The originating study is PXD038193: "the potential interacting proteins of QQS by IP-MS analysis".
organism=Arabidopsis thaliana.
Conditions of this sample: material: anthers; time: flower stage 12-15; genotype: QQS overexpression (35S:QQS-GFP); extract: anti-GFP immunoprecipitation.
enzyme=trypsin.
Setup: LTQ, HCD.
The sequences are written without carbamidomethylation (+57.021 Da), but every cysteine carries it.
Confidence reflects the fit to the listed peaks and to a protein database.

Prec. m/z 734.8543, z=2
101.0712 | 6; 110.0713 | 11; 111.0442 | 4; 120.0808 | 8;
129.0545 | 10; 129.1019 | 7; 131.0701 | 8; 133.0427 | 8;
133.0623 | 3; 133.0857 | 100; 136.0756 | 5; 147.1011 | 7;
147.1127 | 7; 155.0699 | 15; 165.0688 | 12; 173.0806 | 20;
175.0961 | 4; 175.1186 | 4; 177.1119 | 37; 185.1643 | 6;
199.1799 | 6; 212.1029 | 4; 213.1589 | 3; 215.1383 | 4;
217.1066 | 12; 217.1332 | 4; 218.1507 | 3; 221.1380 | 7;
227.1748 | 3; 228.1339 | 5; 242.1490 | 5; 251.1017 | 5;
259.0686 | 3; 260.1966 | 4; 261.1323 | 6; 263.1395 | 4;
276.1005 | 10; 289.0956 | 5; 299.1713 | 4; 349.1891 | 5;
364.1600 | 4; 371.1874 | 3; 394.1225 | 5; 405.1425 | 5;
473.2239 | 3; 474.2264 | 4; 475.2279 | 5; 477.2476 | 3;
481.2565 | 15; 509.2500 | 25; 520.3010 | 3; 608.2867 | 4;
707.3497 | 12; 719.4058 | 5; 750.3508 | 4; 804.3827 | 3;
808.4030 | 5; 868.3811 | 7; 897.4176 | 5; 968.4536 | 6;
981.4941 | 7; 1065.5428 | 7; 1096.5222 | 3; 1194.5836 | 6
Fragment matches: y1 at 175.12, y6 at 750.35, y7 at 897.42, y8 at 968.45, y9 at 1096.52, b2 at 213.16, a2 at 185.16, imm. Q at 101.07, imm. F at 120.08, imm. C(cam) at 133.04
Call: VLCQAFNEFNAR (favoured)
Observed mass: 1467.694 Da